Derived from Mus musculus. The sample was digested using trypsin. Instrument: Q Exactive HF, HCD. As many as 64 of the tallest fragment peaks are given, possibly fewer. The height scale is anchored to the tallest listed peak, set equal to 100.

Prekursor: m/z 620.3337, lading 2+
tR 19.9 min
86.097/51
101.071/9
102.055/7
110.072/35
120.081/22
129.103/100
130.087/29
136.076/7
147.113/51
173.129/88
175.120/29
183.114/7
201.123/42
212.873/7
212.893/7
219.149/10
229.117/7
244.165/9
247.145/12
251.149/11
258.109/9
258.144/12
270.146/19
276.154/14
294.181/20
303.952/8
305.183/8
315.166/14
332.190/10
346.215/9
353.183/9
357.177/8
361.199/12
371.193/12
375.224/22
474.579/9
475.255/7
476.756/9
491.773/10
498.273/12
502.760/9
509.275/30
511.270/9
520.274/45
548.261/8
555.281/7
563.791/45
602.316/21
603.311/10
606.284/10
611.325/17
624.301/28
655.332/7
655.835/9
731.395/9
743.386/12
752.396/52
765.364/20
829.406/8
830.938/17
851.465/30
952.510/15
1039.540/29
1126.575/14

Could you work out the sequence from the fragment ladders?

Since the precursor at m/z 620.3337 has charge 2+, its neutral mass is 1238.653 Da.

y ladder from the C-terminus, baseline water + proton = 19.018:
y1 147.113: +128.095 = K
y2 294.181: +147.068 = F
y4 509.275: +215.094 = maybe N + T, or Q + S; order not shown
y5 624.301: +115.026 = D
y6 752.396: +128.095 = K
y7 851.465: +99.069 = V
y8 952.510: +101.045 = T
y9 1039.540: +87.030 = S
y10 1126.575: +87.035 = S
Mass difference, last y ion to MH+: 113.09 = L/I

b series read N-terminus first; origin at a proton (1.007):
b2 201.123: +200.116 = maybe L/I + S, or T + V; order not shown
b? 731.395: +530.272 = unidentified residues

The steps fix LSSTVKD<gap 215.094>FK, where a mass stands for residues that they leave open. Leu and Ile weigh the same, so both are written L.

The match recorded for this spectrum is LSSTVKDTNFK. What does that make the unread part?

215.094 Da is TN, whose residues add up to 215.091.
The whole peptide comes to 1238.651 Da, against 1238.653 measured.

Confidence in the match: near certain
What each peak is:
86.097 imm. L/I
120.081 imm. F
129.103 y1-H2O
130.087 y1-NH3
147.113 y1
173.129 a2
183.114 b2-H2O
201.123 b2
270.146 b3-H2O
294.181 y2
371.193 b4-H2O
476.756 y8++
509.275 y4
511.270 y9-H2O++
520.274 y9++
555.281 y10-NH3++
563.791 y10++
606.284 y5-H2O
611.325 p-H2O++
624.301 y5
731.395 b7
752.396 y6
851.465 y7
952.510 y8
1039.540 y9
1126.575 y10